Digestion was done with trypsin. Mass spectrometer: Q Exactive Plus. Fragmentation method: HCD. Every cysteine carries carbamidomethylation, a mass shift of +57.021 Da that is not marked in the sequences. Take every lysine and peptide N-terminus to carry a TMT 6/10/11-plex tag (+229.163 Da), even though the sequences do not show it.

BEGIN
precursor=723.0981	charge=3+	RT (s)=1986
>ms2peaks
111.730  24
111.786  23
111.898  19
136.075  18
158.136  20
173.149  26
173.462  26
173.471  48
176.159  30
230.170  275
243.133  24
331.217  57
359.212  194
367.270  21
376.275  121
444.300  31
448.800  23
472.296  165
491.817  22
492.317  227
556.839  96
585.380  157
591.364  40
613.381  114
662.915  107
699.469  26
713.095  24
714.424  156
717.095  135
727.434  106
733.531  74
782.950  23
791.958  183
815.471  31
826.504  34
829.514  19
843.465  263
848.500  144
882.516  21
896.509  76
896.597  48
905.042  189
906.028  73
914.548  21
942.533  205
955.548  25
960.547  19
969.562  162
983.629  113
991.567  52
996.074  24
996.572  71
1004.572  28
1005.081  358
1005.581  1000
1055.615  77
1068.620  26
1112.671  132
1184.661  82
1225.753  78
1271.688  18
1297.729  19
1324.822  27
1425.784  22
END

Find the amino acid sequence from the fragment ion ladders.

Since the precursor at m/z 723.0981 has charge 3+, its neutral mass is 2166.272 Da.

y ladder from the C-terminus, baseline water + proton = 19.018:
y1 376.275: +357.257 = K(+229.16)
y2 733.531: +357.256 = K(+229.16)
y3 896.597: +163.066 = Y
y4 983.629: +87.032 = S
y5 1112.671: +129.042 = E
y6 1225.753: +113.082 = L/I
y7 1324.822: +99.069 = V
MH+ exceeds the last y ion by 842.46, corresponding to a gap (residues unknown)

b ladder, read from the N-terminal end, beginning with a proton (1.007):
b1 359.212: +358.205 = E with the terminal +229.16
b2 472.296: +113.084 = L/I
b3 585.380: +113.084 = L/I
b4 714.424: +129.044 = E
b5 843.465: +129.041 = E
b6 942.533: +99.068 = V
b7 1055.615: +113.082 = L/I
b8 1184.661: +129.046 = E
b9 1271.688: +87.027 = S
From the last b ion to the whole peptide (MH+ - H2O): 877.58 = a gap (residues unknown)

Assigned peptide ELIEEVIESYKK, theoretical mass 2166.276 Da. The ladders do not distinguish L from I.

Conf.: 99%
Fragment assignments: Y immonium = 136.075, cleaved tag = 230.170, int(IE) = 243.133, a1 = 331.217, b1 = 359.212, y2++ = 367.270, y1 = 376.275, a2 = 444.300, y3++ = 448.800, b2 = 472.296, y4++ = 492.317, y5++ = 556.839, b3 = 585.380, y6++ = 613.381, y7++ = 662.915, b4 = 714.424, precursor-H2O+++ = 717.095, y8++ = 727.434, y2 = 733.531, y9-H2O++ = 782.950, y9++ = 791.958, a5 = 815.471, b5 = 843.465, y10++ = 848.500, b11++ = 896.509, y3 = 896.597, y11++ = 905.042, b6 = 942.533, y4 = 983.629, b7 = 1055.615, y5 = 1112.671, b8 = 1184.661, y6 = 1225.753, b9 = 1271.688, y7 = 1324.822